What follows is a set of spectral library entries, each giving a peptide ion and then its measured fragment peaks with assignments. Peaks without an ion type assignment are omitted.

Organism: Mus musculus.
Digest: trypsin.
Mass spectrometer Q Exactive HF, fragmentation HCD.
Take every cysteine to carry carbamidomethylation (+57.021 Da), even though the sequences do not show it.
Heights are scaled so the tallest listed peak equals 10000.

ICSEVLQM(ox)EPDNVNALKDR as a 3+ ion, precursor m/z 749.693
133.0427 / 1670 = immonium C(cam);
175.1184 / 5108 = y1;
246.1279 / 1547 = a2;
274.1209 / 4430 = b2;
290.1451 / 1111 = y2;
418.2383 / 2184 = y3;
490.1948 / 1235 = b4;
531.3228 / 1343 = y4;
589.2576 / 1582 = b5;
602.3614 / 1428 = y5;
716.4044 / 3592 = y6;
764.8558 / 1477 = y13-NH3^2;
829.9060 / 1069 = y14^2;
830.4099 / 1275 = b7;
929.5162 / 2270 = y8;
935.4630 / 1156 = y16-NH3^2;
1124.5612 / 1361 = y10-NH3;
1141.5939 / 10000 = y10;
1270.6351 / 2331 = y11;
1417.6670 / 1191 = y12
P(correct): 0.99